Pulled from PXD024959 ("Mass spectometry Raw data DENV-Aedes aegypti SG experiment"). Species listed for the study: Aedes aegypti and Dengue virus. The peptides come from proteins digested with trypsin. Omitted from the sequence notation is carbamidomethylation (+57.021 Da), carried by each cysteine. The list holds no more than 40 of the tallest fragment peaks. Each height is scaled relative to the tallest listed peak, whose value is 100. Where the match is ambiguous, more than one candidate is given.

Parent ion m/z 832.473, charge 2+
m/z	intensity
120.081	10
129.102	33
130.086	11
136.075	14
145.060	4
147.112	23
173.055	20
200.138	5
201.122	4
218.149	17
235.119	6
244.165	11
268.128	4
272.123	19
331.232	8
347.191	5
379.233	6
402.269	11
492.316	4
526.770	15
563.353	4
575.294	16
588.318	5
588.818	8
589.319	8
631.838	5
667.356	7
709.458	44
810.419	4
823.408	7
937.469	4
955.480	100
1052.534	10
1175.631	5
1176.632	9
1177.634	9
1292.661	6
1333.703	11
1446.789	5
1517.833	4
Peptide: AAELLRGEDPPIALAK
Match probability: 99%
Modifications: none
Matched intensity: 73%
Cleavages seen: 8 of 15
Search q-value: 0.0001
Neutral mass: 1662.931 Da
Ion assignments: b(9) (955.48) | y(7) (709.46) | y(1)-H2O (129.10) | y(1) (147.11) | b(3) (272.12) | y(2) (218.15) | b(11)++ (575.29) | b(10)++ (526.77) | y(1)-NH3 (130.09) | b(13) (1333.70) | y(4) (402.27) | b(10) (1052.53) | y(3) (331.23) | b(13)++ (667.36) | int(PPIA) (379.23) | b(12)++ (631.84) | b(14) (1446.79) | y(2)-H2O (200.14) | b(9)-H2O (937.47) | y(2)-NH3 (201.12) | int(PPIALA) (563.35) | int(PPIAL) (492.32) | b(15) (1517.83)